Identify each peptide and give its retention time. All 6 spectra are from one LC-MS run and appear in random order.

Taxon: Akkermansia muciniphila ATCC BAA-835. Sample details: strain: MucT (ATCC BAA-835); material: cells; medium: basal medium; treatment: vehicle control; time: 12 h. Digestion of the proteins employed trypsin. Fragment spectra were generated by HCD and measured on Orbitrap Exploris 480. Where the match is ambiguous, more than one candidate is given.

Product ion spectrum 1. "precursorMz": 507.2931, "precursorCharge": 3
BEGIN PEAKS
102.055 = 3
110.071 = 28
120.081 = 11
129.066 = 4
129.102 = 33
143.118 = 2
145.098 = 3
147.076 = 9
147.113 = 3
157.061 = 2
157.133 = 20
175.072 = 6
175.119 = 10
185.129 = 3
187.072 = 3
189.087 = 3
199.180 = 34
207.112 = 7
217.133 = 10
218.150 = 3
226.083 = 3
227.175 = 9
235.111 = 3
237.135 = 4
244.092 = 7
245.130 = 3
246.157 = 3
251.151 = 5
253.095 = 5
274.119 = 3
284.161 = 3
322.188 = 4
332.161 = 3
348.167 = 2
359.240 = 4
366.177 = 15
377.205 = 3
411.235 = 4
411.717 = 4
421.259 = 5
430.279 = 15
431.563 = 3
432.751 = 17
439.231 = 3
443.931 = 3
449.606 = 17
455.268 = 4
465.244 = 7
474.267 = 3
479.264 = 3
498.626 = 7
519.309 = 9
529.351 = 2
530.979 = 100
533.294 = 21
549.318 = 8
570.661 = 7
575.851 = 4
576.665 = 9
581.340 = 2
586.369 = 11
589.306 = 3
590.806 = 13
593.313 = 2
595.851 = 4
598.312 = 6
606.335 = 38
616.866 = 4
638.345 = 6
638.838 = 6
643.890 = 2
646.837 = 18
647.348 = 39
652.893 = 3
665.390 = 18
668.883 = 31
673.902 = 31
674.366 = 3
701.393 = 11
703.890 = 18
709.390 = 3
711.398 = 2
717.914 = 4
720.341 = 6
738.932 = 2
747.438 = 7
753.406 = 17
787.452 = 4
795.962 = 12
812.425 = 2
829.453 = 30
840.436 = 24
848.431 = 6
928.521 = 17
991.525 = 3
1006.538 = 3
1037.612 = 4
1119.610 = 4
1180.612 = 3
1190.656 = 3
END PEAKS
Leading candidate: IIIDHVQDGVALAR
Reliability: 99%
Could also be: none found
Fragment assignments:
- 110.071: Imm-H
- 175.119: y(1)
- 199.180: a(2)
- 227.175: b(2)
- 246.157: y(2)
- 359.240: y(3)
- 366.177: IDH internal
- 430.279: y(4)
- 465.244: IDHV internal
- 479.264: IIDH internal
- 529.351: y(5)
- 533.294: y(10)++
- 586.369: y(6)
- 590.806: y(11)++
- 638.345: y(12)-H2O++
- 638.838: y(12)-NH3++
- 647.348: y(12)++
- 701.393: y(7)
- 703.890: y(13)++
- 812.425: y(8)-NH3
- 829.453: y(8)
- 928.521: y(9)
- 991.525: b(9)
- 1180.612: y(11)
Another precursor seems to contribute: SSSFGQVFR, charge 2, m/z 507.75; its peaks: b(2) 175.072, y(2) 322.188, y(3) 421.259, y(4) 549.318, y(5) 606.335, y(6) 753.406, y(7) 840.436
Eluted at 25.3 min

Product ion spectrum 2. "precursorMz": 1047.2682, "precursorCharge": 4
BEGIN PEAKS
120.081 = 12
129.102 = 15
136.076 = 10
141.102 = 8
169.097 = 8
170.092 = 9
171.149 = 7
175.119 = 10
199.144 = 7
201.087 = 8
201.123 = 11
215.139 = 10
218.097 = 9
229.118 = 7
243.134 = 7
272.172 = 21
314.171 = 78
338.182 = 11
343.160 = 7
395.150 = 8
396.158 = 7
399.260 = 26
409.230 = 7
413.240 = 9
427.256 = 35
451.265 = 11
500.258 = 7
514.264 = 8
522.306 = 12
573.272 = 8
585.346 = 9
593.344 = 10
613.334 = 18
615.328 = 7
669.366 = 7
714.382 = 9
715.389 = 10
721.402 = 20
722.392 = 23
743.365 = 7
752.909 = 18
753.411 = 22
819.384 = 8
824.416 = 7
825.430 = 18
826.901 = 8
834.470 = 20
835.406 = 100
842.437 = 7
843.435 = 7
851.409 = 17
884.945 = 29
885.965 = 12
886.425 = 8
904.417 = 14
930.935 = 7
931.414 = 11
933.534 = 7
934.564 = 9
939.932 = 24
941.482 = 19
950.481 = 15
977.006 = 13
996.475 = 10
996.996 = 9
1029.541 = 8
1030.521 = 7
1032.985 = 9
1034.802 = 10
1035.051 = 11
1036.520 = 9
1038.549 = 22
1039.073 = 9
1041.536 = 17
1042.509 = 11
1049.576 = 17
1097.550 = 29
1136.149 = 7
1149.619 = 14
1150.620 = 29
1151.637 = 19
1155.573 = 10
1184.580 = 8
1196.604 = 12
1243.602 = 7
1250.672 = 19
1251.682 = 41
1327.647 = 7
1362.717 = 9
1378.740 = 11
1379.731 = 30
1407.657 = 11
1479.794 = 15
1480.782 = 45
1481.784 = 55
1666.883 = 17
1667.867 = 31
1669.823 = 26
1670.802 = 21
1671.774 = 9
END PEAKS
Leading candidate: ELSGIQDVRWTDEYDALLEALVPSASMVFVEANQHPR
Reliability: 99%
Could also be: none found
Fragment assignments:
- 120.081: Imm-F
- 136.076: Imm-Y
- 175.119: y(1)
- 215.139: a(2)
- 243.134: b(2)
- 272.172: y(2)
- 343.160: QDV internal
- 409.230: y(3)
- 413.240: DALL internal
- 573.272: PSASMV internal
- 743.365: b(7)
- 824.416: b(8)-H2O
- 826.901: y(15)-NH3++
- 835.406: y(15)++
- 842.437: b(8)
- 851.409: y(7)
- 884.945: y(16)++
- 904.417: b(15)++
- 930.935: b(16)-H2O++
- 931.414: b(16)-NH3++
- 939.932: b(16)++
- 941.482: y(17)++
- 950.481: y(8)
- 977.006: y(18)++
- 996.475: b(17)++
- 1041.536: y(19)++
- 1097.550: y(9)
- 1196.604: y(10)
- 1327.647: y(11)
- 1669.823: y(15)
Another precursor seems to contribute: VVDIWTQTTDVIQAALYR, charge 2, m/z 1046.56; its peaks: b(2) 199.144, b(3) 314.171, y(2) 338.182, b(4) 427.256, y(3) 451.265, y(4) 522.306, y(5) 593.344, b(5) 613.334, b(6) 714.382, y(6) 721.402, y(11) 1250.672, y(12) 1378.740
Eluted at 55.9 min

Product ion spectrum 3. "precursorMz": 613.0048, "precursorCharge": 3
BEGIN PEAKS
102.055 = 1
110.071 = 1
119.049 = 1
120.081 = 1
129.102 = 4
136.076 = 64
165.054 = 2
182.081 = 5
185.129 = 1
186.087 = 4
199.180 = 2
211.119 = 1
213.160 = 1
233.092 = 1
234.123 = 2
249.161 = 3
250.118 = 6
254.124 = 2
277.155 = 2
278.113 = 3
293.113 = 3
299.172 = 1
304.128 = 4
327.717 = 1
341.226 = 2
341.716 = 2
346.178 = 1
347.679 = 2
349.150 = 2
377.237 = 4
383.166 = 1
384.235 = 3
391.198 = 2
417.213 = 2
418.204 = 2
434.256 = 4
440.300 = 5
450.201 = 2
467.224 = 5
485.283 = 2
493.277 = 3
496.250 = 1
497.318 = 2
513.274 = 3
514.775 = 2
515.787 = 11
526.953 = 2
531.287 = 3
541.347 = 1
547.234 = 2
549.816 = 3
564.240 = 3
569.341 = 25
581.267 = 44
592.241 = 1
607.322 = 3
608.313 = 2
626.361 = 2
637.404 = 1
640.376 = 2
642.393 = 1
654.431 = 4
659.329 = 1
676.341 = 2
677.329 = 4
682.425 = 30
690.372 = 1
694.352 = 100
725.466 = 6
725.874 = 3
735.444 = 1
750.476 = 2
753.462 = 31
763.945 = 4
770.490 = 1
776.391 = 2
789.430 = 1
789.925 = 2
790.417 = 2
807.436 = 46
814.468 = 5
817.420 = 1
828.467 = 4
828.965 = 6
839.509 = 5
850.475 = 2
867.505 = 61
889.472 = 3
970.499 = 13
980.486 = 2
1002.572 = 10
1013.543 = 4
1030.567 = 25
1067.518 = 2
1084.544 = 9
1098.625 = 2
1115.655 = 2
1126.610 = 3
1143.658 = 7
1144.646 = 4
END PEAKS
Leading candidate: ARLVELANYLLNREY
Reliability: 99%
Could also be: none found
Fragment assignments:
- 102.055: Imm-E
- 136.076: Imm-Y
- 182.081: y(1)
- 185.129: LA internal
- 186.087: AN internal
- 211.119: b(2)-NH3
- 213.160: LV internal
- 249.161: YL-CO internal
- 250.118: NY-CO internal
- 277.155: YL internal
- 278.113: NY internal
- 293.113: y(2)-H2O
- 299.172: LAN internal
- 341.226: b(3)
- 341.716: b(6)++
- 347.679: y(5)++
- 349.150: ANY internal
- 377.237: b(7)++
- 384.235: LNR internal
- 391.198: NYL internal
- 434.256: b(8)++
- 440.300: b(4)
- 450.201: y(3)-NH3
- 467.224: y(3)
- 497.318: LLNR internal
- 513.274: LNRE internal
- 515.787: b(9)++
- 541.347: a(5)
- 564.240: y(4)-NH3
- 569.341: b(5)
- 581.267: y(4)
- 654.431: a(6)
- 676.341: y(5)-H2O
- 677.329: y(5)-NH3
- 682.425: b(6)
- 694.352: y(5)
- 725.466: a(7)
- 753.462: b(7)
- 763.945: b(13)++
- 789.430: y(6)-H2O
- 790.417: y(6)-NH3
- 807.436: y(6)
- 828.467: b(14)++
- 828.965: b(14)++ M+1
- 839.509: a(8)
- 850.475: b(8)-NH3
- 867.505: b(8)
- 970.499: y(7)
- 1002.572: a(9)
- 1013.543: b(9)-NH3
- 1030.567: b(9)
- 1067.518: y(8)-NH3
- 1084.544: y(8)
- 1115.655: a(10)
- 1143.658: b(10)
Eluted at 43.1 min

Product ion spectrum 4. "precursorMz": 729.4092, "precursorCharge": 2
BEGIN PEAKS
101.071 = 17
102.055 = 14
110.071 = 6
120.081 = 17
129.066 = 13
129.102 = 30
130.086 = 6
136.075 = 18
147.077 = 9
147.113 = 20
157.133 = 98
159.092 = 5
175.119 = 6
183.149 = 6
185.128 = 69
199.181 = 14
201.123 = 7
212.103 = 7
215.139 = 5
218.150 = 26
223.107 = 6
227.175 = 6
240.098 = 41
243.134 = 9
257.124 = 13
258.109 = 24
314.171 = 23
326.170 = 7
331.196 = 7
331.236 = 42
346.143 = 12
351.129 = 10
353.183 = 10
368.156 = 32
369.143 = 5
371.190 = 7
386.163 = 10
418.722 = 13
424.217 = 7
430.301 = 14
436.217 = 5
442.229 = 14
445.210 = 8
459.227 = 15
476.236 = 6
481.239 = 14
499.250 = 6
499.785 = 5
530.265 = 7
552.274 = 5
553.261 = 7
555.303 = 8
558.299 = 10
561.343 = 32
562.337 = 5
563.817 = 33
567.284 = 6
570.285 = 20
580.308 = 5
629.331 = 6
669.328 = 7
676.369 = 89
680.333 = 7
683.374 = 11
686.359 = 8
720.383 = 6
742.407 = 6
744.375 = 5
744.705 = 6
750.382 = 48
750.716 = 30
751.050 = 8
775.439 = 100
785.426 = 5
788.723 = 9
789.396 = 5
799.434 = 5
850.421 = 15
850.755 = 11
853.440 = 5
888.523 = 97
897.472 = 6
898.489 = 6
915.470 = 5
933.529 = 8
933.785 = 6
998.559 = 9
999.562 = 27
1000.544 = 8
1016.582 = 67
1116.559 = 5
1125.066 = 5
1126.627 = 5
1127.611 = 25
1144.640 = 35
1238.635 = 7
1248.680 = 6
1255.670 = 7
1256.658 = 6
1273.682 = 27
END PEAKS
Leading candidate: ALEQQLVDMVLAK
Reliability: 99%
Could also be: none found
Fragment assignments:
- 101.071: Imm-Q
- 102.055: Imm-E
- 129.102: y(1)-H2O
- 130.086: y(1)-NH3
- 147.113: y(1)
- 157.133: a(2)
- 185.128: b(2)
- 201.123: y(2)-NH3
- 215.139: LE-CO internal
- 218.150: y(2)
- 240.098: EQ-H2O internal
- 243.134: LE internal
- 257.124: QQ internal
- 258.109: EQ internal
- 314.171: b(3)
- 331.236: y(3)
- 346.143: VDM internal
- 353.183: LEQ-H2O internal
- 371.190: LEQ internal
- 424.217: b(4)-H2O
- 430.301: y(4)
- 442.229: b(4)
- 445.210: VDMV internal
- 459.227: LVDM internal
- 499.250: LEQQ internal
- 499.785: y(9)-H2O++
- 552.274: b(5)-H2O
- 553.261: b(5)-NH3
- 561.343: y(5)
- 563.817: y(10)-H2O++
- 570.285: b(5)
- 676.369: y(6)
- 683.374: b(6)
- 775.439: y(7)
- 888.523: y(8)
- 897.472: b(8)
- 999.562: y(9)-NH3
- 1016.582: y(9)
- 1126.627: y(10)-H2O
- 1127.611: y(10)-NH3
- 1144.640: y(10)
- 1255.670: y(11)-H2O
- 1256.658: y(11)-NH3
- 1273.682: y(11)
Eluted at 45.5 min

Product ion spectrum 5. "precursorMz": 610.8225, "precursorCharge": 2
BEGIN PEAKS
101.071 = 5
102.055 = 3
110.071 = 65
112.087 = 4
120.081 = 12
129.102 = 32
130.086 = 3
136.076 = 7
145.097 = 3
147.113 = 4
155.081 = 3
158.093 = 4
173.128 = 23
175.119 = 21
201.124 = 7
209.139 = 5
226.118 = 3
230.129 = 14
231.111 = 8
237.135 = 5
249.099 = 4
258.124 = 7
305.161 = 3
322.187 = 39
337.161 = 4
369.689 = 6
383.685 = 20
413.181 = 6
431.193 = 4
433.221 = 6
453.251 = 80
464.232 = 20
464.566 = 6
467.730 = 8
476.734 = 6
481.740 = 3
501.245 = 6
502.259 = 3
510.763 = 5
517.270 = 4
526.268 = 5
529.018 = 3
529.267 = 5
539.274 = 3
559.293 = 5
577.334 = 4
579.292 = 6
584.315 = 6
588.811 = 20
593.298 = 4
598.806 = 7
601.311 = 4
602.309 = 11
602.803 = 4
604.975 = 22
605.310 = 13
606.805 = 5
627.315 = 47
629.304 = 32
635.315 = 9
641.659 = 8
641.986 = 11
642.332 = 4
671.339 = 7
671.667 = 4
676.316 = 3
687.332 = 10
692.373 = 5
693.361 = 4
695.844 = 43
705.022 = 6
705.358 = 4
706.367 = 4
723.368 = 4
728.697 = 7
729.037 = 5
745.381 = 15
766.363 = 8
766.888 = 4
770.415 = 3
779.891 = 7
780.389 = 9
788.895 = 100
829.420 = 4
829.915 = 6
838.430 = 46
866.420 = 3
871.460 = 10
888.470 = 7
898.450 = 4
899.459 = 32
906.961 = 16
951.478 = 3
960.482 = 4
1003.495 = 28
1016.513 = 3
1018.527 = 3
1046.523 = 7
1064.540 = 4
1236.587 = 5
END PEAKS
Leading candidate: TVDGRIQEFR
Reliability: 99%
Could also be: none found
Fragment assignments:
- 101.071: Imm-Q
- 102.055: Imm-E
- 112.087: Imm-R-NH3
- 120.081: Imm-F
- 158.093: y(1)-NH3
- 173.128: a(2)
- 175.119: y(1)
- 201.124: b(2)
- 305.161: y(2)-NH3
- 322.187: y(2)
- 433.221: y(3)-H2O
- 453.251: y(7)++
- 510.763: y(8)++
- 579.292: y(4)
- 602.309: precursor-NH3++
- 692.373: y(5)
- 770.415: b(7)
- 871.460: a(8)
- 888.470: y(7)-NH3
- 899.459: b(8)
- 1003.495: y(8)-NH3
- 1018.527: a(9)
- 1046.523: b(9)
Eluted at 16.8 min

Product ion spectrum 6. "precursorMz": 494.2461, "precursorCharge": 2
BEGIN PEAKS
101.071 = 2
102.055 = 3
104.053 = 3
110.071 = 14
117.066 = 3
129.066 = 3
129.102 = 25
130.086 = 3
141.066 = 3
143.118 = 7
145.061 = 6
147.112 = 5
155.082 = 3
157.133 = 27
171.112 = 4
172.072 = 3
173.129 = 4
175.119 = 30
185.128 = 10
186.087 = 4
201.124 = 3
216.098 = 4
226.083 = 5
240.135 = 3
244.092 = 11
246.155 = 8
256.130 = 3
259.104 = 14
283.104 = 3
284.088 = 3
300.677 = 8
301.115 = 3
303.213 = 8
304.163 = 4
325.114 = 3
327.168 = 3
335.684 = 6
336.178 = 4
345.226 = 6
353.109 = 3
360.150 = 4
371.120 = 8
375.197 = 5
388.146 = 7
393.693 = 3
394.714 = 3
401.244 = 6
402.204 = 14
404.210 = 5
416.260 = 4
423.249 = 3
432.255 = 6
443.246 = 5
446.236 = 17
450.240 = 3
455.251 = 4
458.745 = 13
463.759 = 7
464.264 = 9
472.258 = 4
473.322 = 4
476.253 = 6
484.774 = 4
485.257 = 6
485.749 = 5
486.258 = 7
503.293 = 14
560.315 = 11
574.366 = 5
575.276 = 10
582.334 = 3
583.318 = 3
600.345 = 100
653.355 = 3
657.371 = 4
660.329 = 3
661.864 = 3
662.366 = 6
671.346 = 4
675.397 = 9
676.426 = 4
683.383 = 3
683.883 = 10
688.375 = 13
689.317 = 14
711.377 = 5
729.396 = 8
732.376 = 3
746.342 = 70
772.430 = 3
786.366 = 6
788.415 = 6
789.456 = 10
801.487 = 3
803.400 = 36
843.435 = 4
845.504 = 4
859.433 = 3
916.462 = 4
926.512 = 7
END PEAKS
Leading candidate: AGIGNEAEAR
Reliability: 99%
Could also be: none found
Fragment assignments:
- 101.071: a(2)
- 102.055: Imm-E
- 129.066: b(2)
- 175.119: y(1)
- 246.155: y(2)
- 283.104: GNE-H2O internal
- 301.115: GNE internal
- 375.197: y(3)
- 446.236: y(4)
- 575.276: y(5)
- 689.317: y(6)
- 746.342: y(7)
- 859.433: y(8)
Another precursor seems to contribute: SGNEPSAGIR, charge 2, m/z 494.25; its peaks: b(2) 145.061, b(3) 259.104, y(3) 345.226, b(4) 388.146, y(4) 416.260, y(5) 503.293, y(6) 600.345, y(8) 843.435
Eluted at 9.6 min